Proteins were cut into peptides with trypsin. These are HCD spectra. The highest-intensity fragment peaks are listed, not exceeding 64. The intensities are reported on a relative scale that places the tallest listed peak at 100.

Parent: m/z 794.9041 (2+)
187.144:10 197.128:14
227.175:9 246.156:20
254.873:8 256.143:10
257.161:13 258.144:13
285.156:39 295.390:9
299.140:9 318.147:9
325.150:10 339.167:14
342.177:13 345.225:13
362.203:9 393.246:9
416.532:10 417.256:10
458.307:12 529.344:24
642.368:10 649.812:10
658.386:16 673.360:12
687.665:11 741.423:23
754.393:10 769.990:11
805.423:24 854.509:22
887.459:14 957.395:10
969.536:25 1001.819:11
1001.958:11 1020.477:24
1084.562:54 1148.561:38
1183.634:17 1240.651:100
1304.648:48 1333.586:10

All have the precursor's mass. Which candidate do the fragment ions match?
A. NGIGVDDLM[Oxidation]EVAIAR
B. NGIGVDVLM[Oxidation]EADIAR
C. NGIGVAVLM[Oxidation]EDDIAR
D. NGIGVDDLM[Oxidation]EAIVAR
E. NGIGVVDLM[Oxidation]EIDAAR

D fits best.

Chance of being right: 0.99
Assigned peaks: y12-CH4SO at 1240.65; y10-CH4SO at 1084.56; y12 at 1304.65; b3 at 285.16; y10 at 1148.56; y9-CH4SO at 969.54; y5 at 529.34; y7 at 805.42; y7-CH4SO at 741.42; y8-CH4SO at 854.51; y2 at 246.16; y11-CH4SO at 1183.63; y6 at 658.39; b4 at 342.18; a3 at 257.16; y3 at 345.23; y4 at 458.31; b4-NH3 at 325.15